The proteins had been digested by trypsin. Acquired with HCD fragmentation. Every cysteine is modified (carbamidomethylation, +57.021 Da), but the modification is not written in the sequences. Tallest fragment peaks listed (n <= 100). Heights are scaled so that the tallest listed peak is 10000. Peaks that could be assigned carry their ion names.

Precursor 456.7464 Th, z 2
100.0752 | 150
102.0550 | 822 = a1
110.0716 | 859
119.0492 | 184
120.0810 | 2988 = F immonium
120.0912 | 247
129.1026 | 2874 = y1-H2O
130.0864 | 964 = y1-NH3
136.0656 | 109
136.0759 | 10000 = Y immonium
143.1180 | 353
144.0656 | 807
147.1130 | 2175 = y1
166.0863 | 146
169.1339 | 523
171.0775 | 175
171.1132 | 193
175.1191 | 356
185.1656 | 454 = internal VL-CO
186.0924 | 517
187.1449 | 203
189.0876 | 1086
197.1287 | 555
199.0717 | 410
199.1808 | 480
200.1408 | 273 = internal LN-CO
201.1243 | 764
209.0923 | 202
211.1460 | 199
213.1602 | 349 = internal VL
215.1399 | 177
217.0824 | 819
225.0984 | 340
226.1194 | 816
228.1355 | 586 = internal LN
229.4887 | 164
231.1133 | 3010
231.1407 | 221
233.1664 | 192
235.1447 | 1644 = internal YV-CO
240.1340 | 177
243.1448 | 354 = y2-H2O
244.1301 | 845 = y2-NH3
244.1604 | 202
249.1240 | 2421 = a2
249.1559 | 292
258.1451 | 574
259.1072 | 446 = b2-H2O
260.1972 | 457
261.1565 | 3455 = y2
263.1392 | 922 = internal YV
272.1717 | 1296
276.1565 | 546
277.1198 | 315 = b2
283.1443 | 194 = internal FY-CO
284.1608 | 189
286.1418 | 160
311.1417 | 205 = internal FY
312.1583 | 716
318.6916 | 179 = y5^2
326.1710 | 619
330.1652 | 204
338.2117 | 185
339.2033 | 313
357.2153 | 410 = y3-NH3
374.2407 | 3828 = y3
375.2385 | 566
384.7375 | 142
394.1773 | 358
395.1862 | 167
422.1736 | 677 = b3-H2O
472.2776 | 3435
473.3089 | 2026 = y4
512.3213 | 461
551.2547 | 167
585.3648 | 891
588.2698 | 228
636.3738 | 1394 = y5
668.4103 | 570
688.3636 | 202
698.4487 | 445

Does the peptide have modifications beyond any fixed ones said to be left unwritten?
The answer is no.

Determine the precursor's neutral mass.
It comes to 911.478 Da, via (m/z − 1.00728) × 2.

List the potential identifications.
EFYVLNK
Confidence: 0.95
Lower-ranked matches: none close

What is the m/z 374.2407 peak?
Ion: y3. m/z: 374.2407. Corresponds to the last 3 residues (LNK), charge 1+.

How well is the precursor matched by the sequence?
The expected m/z is 456.7449, making the error +3.3 ppm.

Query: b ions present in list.
b2.

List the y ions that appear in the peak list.
y1, y2, y3, y4 and y5.